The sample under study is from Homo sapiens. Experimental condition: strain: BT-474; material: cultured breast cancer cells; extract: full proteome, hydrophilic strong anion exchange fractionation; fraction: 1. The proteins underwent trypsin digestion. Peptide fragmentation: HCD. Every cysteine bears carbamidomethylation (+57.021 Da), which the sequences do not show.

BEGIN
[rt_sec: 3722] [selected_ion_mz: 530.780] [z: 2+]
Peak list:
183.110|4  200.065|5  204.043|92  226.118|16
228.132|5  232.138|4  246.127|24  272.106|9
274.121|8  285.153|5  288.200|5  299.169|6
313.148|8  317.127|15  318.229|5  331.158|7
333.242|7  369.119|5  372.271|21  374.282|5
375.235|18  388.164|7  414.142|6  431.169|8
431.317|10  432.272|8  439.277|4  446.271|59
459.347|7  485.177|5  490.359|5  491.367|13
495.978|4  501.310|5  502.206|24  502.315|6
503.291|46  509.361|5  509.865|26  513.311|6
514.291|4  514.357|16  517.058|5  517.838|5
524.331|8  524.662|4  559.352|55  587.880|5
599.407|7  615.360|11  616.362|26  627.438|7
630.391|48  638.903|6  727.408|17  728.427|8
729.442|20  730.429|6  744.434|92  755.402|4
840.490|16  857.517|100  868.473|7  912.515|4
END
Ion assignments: 857.517 [y8]; 744.434 [y7]; 204.043 [b1]; 446.271 [y4]; 559.352 [y5]; 630.391 [y6]; 502.206 [b4]; 375.235 [y3]; 727.408 [y7-NH3]; 840.490 [y8-NH3]; 317.127 [b2]; 431.169 [b3]; 414.142 [b3-NH3]; 299.169 [internal-LNA]; 485.177 [b4-NH3]; 228.132 [internal-LN]; 288.200 [y2]
Ranking:
- (+43.01)-CLNALASLR [secure]
Elemental formula: C43H77N15O14S; Calculated mass: 1059.5495 Da; Cleavages seen: 7 of 8; From protein: Spermatid perinuclear RNA-binding protein (STRBP, Q96SI9); Precursor neutral mass: 1059.545 Da; Order not shown by the fragments: L8-R9